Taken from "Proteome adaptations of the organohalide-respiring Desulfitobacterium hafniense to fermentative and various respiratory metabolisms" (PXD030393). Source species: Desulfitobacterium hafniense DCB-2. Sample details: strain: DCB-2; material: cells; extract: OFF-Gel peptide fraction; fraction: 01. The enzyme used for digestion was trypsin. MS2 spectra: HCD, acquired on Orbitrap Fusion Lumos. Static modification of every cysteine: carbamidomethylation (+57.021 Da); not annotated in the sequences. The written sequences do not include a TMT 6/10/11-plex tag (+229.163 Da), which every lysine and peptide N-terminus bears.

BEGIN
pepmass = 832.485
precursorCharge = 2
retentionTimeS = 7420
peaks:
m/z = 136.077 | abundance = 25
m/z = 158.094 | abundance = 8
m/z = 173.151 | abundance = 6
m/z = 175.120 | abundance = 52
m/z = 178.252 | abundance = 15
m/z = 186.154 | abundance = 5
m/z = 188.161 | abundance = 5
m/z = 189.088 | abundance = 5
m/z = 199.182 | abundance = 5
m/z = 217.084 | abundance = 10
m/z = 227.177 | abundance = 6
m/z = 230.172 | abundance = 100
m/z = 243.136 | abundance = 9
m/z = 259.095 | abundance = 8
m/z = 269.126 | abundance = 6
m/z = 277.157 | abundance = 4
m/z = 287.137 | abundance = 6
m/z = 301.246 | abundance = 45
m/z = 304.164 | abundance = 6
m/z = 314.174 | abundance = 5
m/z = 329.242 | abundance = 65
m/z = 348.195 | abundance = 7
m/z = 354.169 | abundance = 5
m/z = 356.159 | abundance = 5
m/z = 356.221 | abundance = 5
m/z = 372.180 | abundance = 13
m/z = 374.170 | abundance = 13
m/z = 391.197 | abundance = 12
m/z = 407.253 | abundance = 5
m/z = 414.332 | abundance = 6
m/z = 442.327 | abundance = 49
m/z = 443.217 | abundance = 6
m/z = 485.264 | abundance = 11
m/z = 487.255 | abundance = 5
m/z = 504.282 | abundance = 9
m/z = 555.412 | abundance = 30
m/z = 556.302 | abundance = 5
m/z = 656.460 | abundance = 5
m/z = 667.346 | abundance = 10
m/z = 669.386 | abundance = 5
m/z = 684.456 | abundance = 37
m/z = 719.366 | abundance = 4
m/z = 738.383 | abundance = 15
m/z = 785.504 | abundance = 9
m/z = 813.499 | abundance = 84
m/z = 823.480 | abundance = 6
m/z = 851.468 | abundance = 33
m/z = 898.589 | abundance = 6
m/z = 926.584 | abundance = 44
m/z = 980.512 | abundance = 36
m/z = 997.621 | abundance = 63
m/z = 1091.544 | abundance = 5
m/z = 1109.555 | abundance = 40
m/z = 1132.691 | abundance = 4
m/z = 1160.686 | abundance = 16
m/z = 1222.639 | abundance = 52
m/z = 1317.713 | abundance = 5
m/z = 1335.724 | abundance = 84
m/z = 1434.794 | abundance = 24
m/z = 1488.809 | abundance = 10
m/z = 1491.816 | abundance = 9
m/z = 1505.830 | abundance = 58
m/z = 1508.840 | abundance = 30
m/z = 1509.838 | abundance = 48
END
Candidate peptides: {"VLLEELAYLSER": 0.99}
PTMs: only the fixed ones | Calculated mass: 1662.9395 Da | Intensity explained: 82% | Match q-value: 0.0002 | Protein: Adenylosuccinate synthetase (purA, B8G0I5) | Species: Desulfitobacterium hafniense | Order taken from the database: none
Interpreted peaks:
175.12 y1+
304.16 y2+
391.20 y3+
504.28 y4+
667.35 y5+
738.38 y6+
851.47 y7+
980.51 y8+
1109.56 y9+
1222.64 y10+
1335.72 y11+
329.24 b1+
442.33 b2+
555.41 b3+
684.46 b4+
813.50 b5+
926.58 b6+
997.62 b7+
1160.69 b8+
158.09 y1-NH3+
287.14 y2-NH3+
374.17 y3-NH3+
487.26 y4-NH3+
1091.54 y9-H2O+
1317.71 y11-H2O+
301.25 a1+
414.33 a2+
656.46 a4+
785.50 a5+
898.59 a6+
1132.69 a8+
823.48 precursor-H2O++
189.09 int. SE-CO
199.18 int. LL-CO
217.08 int. SE
227.18 int. LL
243.14 int. LE
259.10 int. EE
277.16 int. YL
314.17 int. ELA
348.20 int. LAY
354.17 int. LEE-H2O
356.22 int. LLE
372.18 int. LEE
443.22 int. EELA
485.26 int. LLEE
136.08 imm(Y)
230.17 intact tag